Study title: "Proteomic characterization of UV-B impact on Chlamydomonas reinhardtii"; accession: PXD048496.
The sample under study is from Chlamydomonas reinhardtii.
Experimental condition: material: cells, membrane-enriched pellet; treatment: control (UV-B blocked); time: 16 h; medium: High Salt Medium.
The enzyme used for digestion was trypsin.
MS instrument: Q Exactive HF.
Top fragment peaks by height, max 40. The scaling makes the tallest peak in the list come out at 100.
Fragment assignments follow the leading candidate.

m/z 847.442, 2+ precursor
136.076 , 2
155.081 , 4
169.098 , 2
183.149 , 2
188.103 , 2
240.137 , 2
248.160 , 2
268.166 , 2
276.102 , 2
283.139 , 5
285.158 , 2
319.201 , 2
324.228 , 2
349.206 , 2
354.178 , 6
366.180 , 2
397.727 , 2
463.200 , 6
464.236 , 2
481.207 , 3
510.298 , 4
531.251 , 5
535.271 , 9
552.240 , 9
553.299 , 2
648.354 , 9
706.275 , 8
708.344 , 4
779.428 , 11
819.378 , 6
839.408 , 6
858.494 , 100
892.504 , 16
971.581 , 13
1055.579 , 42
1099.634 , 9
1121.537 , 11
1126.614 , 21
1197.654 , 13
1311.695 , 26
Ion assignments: 248.160: y2, 349.206: y3, 464.236: y4, 535.271: y5, 648.354: y6, 858.494: y8, 971.581: y9, 1099.634: y10, 285.158: b4, 706.275: b7-NH3, 819.378: b8-NH3, 276.102: internal M[+15.9949]Q, 324.228: internal IPI, 136.076: immonium Y
Proposed peptides:
* GGLGYM[+15.9949]QIPILADTTK | almost certain, 99%
Molecular formula: C75H124N18O24S
Calculated monoisotopic mass: 1692.8757 Da
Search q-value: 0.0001
Taxon: Chlamydomonas reinhardtii
Measured neutral mass: 1692.869 Da
Order not fixed by the main ion series: G1-G4, Y5-M6, P9-I10, T15-K16